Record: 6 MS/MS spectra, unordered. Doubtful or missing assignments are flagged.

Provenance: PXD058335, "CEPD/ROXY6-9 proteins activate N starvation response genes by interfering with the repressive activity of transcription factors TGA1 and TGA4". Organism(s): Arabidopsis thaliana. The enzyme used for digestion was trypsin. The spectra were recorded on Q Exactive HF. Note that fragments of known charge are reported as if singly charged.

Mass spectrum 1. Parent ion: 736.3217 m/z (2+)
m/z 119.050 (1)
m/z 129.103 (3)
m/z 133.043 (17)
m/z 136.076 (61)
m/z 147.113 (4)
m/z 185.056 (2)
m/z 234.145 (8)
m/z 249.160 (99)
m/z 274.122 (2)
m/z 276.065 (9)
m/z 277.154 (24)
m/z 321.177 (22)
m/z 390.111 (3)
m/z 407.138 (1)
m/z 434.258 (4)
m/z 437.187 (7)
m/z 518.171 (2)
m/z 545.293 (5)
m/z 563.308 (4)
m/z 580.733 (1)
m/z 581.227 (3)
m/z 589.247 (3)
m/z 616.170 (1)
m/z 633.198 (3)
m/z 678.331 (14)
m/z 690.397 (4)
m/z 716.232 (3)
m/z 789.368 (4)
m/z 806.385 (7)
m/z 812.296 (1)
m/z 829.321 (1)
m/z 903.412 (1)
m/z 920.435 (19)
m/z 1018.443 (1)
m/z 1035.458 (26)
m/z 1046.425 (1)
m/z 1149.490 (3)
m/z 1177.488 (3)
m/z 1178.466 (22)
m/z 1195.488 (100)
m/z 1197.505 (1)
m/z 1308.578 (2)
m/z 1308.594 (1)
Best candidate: YIC(cam)DNQDT(fo)ISSK
Probability: 90%
Molecular formula: C60H94N16O25S; Precursor error: -0.6 ppm; Cleavages seen: 11 of 11; Neutral mass: 1470.629 Da
Assignments:
| m/z | ion |
|---|---|
| 129.103 | y1-H2O |
| 133.043 | imm(C(cam)) |
| 136.076 | imm(Y) |
| 147.113 | y1 |
| 234.145 | y2 |
| 249.160 | a2 |
| 274.122 | int(IC(cam)) |
| 276.065 | int(C(cam)D) |
| 277.154 | b2 |
| 321.177 | y3 |
| 390.111 | int(C(cam)DN) |
| 434.258 | y4 |
| 437.187 | b3 |
| 545.293 | y5-H2O |
| 563.308 | y5 |
| 589.247 | y10-H2O++ |
| 678.331 | y6 |
| 789.368 | y7-NH3 |
| 806.385 | y7 |
| 903.412 | y8-NH3 |
| 920.435 | y8 |
| 1018.443 | y9-NH3 |
| 1035.458 | y9 |
| 1177.488 | y10-H2O |
| 1178.466 | y10-NH3 |
| 1195.488 | y10 |
| 1308.578 | y11 |

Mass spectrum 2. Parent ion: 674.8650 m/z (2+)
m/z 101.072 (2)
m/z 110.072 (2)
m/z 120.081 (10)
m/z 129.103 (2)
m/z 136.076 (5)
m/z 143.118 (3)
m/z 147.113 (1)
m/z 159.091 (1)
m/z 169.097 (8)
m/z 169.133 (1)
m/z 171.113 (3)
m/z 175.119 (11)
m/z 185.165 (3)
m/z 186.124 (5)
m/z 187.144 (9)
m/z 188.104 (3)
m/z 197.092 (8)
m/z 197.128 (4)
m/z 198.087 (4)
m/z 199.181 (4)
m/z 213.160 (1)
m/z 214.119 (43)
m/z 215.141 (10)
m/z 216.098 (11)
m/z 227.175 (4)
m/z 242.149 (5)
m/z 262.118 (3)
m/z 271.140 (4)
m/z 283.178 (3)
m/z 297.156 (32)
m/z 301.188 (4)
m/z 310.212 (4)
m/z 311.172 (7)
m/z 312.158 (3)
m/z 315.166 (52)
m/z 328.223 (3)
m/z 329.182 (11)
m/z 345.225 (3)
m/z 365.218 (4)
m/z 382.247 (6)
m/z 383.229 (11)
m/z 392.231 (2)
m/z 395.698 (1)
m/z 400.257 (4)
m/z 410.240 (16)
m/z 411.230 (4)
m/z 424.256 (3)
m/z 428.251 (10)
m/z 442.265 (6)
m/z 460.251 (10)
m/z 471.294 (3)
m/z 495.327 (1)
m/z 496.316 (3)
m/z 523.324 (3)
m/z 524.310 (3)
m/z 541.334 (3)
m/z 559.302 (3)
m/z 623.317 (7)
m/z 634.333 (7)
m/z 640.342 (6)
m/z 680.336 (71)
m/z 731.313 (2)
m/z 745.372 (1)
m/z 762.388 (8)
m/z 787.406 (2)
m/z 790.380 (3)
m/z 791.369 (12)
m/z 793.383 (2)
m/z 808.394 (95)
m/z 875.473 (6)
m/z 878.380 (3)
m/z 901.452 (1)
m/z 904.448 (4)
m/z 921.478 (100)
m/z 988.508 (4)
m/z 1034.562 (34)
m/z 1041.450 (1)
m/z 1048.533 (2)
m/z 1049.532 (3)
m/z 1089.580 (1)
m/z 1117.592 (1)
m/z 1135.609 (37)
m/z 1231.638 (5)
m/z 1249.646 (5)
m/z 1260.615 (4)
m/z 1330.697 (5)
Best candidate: VNTLLQGYS(fo)GIR
Probability: 90%
Molecular formula: C59H97N17O19; Precursor error: +0.6 ppm; Cleavages seen: 10 of 11; Neutral mass: 1347.715 Da
Assignments:
| m/z | ion |
|---|---|
| 101.072 | imm(Q) |
| 136.076 | imm(Y) |
| 143.118 | int(GI-CO) |
| 171.113 | int(GI) |
| 175.119 | y1 |
| 186.124 | a2 |
| 187.144 | int(TL-CO) |
| 188.104 | int(NT-CO) |
| 197.092 | b2-NH3 |
| 197.128 | int(TL-H2O) |
| 198.087 | int(NT-H2O) |
| 199.181 | int(LL-CO) |
| 214.119 | b2 |
| 215.141 | int(TL) |
| 216.098 | int(NT) |
| 227.175 | int(LL) |
| 242.149 | int(LQ) |
| 297.156 | b3-H2O |
| 310.212 | int(TLL-H2O) |
| 311.172 | int(NTL-H2O) |
| 315.166 | b3 |
| 328.223 | int(TLL) |
| 329.182 | int(NTL) |
| 345.225 | y3 |
| 395.698 | y7-H2O++ |
| 400.257 | a4 |
| 410.240 | b4-H2O |
| 428.251 | b4 |
| 442.265 | int(NTLL) |
| 460.251 | y4 |
| 523.324 | b5-H2O |
| 524.310 | b5-NH3 |
| 541.334 | b5 |
| 559.302 | y10-H2O++ |
| 623.317 | y5 |
| 680.336 | y6 |
| 790.380 | y7-H2O |
| 791.369 | y7-NH3 |
| 808.394 | y7 |
| 904.448 | y8-NH3 |
| 921.478 | y8 |
| 1034.562 | y9 |
| 1117.592 | y10-H2O |
| 1135.609 | y10 |
| 1231.638 | y11-H2O |
| 1249.646 | y11 |

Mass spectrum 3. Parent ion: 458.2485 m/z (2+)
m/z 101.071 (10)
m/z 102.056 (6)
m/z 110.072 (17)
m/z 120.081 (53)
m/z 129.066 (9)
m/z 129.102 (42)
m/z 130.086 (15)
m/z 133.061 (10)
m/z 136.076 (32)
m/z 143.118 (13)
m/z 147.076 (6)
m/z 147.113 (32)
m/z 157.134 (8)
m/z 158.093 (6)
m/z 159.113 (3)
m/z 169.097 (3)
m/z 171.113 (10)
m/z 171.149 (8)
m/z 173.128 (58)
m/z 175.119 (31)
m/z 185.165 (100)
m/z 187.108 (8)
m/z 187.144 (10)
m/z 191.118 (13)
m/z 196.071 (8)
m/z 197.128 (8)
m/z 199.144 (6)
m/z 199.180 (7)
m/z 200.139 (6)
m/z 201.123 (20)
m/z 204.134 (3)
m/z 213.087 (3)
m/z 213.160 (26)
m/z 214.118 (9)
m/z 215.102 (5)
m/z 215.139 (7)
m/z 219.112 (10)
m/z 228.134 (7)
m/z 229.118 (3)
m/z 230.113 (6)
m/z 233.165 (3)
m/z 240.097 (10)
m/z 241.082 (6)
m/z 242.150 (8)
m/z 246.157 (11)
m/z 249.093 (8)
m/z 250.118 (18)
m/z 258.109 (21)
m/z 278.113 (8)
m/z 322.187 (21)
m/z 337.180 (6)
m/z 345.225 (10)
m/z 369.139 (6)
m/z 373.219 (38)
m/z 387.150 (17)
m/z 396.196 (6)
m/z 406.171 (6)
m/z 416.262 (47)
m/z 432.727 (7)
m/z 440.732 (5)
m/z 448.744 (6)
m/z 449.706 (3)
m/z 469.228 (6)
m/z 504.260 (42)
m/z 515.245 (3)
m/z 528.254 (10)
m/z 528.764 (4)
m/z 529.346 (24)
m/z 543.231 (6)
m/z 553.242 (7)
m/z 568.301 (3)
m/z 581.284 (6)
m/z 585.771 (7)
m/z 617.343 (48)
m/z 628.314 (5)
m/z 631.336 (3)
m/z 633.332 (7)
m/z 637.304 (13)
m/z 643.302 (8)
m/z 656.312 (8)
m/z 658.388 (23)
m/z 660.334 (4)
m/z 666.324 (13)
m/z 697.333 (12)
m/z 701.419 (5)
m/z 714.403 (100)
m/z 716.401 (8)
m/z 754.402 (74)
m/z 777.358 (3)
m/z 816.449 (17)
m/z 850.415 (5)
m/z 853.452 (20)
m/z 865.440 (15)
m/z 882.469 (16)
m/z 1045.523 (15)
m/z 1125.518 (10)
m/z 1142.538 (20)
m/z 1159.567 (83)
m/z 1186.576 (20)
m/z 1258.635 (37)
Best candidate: (fo)-TQEIAVAR
Probability: 30%
Close rivals: T(fo)QEIAVAR [5%]; anything else [65%]
Localization is not certain.
Neutral mass: 914.482 Da
Assignments, assuming the first:
| m/z | ion |
|---|---|
| 101.071 | imm(Q) |
| 102.056 | a1 |
| 158.093 | y1-NH3 |
| 175.119 | y1 |
| 230.113 | a2 |
| 240.097 | b2-H2O |
| 241.082 | b2-NH3 |
| 246.157 | y2 |
| 258.109 | b2 |
| 345.225 | y3 |
| 369.139 | b3-H2O |
| 387.150 | b3 |
| 416.262 | y4 |
| 529.346 | y5 |
| 658.388 | y6 |

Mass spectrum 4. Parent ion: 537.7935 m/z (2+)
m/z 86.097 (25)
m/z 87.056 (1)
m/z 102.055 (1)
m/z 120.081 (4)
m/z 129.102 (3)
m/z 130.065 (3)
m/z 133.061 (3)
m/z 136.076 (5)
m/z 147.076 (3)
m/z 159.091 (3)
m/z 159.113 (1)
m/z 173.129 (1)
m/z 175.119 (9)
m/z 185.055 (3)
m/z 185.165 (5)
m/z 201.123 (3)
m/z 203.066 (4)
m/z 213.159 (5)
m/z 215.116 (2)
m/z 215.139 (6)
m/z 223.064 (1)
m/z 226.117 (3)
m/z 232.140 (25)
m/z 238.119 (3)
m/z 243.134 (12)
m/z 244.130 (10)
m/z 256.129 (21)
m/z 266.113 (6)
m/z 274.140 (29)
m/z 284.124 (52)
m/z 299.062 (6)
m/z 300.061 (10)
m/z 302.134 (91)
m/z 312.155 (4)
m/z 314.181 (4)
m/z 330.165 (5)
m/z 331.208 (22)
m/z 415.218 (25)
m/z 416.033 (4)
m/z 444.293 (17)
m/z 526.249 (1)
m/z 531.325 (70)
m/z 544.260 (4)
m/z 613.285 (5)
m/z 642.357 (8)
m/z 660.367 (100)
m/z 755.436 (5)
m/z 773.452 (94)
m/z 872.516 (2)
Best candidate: (fo)-SSVLESIVGR
Probability: 80%
Close rivals: anything else [20%]
Neutral mass: 1073.572 Da
Assignments:
| m/z | ion |
|---|---|
| 86.097 | imm(L/I) |
| 102.055 | imm(E) |
| 173.129 | int(SI-CO) |
| 175.119 | y1 |
| 185.055 | b2-H2O |
| 185.165 | int(VL-CO) |
| 201.123 | int(SI) |
| 203.066 | b2 |
| 213.159 | int(VL) |
| 215.116 | y2-NH3 |
| 215.139 | int(LE-CO) |
| 232.140 | y2 |
| 243.134 | int(LE) |
| 274.140 | a3 |
| 284.124 | b3-H2O |
| 302.134 | b3 |
| 312.155 | int(LES-H2O) |
| 314.181 | y3-NH3 |
| 330.165 | int(LES) |
| 331.208 | y3 |
| 415.218 | b4 |
| 444.293 | y4 |
| 526.249 | b5-H2O |
| 531.325 | y5 |
| 544.260 | b5 |
| 613.285 | b6-H2O |
| 642.357 | y6-H2O |
| 660.367 | y6 |
| 755.436 | y7-H2O |
| 773.452 | y7 |
| 872.516 | y8 |

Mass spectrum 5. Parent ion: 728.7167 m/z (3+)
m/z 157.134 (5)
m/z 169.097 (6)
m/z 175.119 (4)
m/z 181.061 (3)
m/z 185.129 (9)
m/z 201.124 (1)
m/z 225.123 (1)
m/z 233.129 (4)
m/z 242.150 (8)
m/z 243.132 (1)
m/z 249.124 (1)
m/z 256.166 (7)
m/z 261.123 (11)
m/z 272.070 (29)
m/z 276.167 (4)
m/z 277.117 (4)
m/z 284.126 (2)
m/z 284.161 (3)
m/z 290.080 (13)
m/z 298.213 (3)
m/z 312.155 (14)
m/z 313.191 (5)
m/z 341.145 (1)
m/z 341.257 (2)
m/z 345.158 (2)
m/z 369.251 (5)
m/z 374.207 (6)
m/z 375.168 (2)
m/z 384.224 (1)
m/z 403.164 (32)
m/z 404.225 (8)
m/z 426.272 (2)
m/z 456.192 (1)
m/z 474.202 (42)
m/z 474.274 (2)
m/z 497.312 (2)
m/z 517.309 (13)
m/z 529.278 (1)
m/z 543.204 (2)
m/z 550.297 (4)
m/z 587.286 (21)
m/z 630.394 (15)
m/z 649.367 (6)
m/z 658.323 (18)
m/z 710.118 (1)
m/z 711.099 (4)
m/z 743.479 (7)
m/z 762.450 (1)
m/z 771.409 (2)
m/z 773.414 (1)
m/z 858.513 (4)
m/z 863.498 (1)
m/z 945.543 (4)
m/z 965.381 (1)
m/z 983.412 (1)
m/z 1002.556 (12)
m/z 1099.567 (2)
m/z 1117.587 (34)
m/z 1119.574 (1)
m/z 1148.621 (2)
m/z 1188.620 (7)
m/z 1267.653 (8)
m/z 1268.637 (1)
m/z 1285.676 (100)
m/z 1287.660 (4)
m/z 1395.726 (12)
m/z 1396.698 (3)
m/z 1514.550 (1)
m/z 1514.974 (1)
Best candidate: FELELSSIDPSTTLVDFLR as its M+2 isotope
Probability: 90%
Molecular formula: C99H156N22O33; Cleavages seen: 7 of 18; Neutral mass: 2183.128 Da (M+2 peak)
Assignments:
| m/z | ion |
|---|---|
| 175.119 | y1 |
| 249.124 | a2 |
| 277.117 | b2 |
| 550.297 | y4 |
| 649.367 | y5 |
| 762.450 | y6 |
| 863.498 | y7 |
| 1148.621 | y10 |

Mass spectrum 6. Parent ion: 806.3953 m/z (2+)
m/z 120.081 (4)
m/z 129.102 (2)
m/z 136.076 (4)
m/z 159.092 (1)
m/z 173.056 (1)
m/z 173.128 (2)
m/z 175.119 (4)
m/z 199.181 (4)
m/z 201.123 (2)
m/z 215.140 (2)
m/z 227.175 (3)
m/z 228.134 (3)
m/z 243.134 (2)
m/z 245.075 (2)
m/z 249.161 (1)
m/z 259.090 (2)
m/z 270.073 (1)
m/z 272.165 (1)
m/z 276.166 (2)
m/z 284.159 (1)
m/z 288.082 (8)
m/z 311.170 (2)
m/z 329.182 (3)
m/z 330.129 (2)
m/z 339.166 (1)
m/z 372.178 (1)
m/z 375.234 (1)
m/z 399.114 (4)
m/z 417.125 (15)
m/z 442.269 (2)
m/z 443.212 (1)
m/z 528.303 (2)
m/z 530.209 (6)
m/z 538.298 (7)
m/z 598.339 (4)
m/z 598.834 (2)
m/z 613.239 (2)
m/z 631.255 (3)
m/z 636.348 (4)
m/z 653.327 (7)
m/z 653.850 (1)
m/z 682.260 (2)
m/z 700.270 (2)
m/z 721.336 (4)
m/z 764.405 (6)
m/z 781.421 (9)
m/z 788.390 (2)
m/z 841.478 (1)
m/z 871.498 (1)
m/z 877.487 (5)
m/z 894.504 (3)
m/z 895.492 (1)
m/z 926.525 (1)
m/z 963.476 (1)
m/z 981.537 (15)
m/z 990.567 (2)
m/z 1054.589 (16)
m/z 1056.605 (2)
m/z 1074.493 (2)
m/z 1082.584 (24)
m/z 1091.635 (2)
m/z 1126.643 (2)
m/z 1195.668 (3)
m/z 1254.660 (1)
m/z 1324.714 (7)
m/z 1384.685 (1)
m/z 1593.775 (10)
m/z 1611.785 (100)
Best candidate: (fo)-SGDELTSLKDYVTR
Probability: 75%
Close rivals: S(fo)GDELTSLKDYVTR [15%]
Localization is not certain.
Neutral mass: 1610.776 Da
Assignments, assuming the first:
| m/z | ion |
|---|---|
| 136.076 | imm(Y) |
| 173.056 | b2 |
| 173.128 | int(SL-CO) |
| 175.119 | y1 |
| 201.123 | int(SL) |
| 215.140 | int(LT) |
| 243.134 | int(EL) |
| 245.075 | int(DE) |
| 270.073 | b3-H2O |
| 276.166 | y2 |
| 288.082 | b3 |
| 375.234 | y3 |
| 399.114 | b4-H2O |
| 417.125 | b4 |
| 530.209 | b5 |
| 538.298 | y4 |
| 598.339 | y10++ |
| 631.255 | b6 |
| 653.327 | y5 |
| 653.850 | y11-H2O++ |
| 781.421 | y6 |
| 894.504 | y7 |
| 981.537 | y8 |
| 1074.493 | b10 |
| 1082.584 | y9 |
| 1195.668 | y10 |
| 1324.714 | y11 |
| 1611.785 | precursor |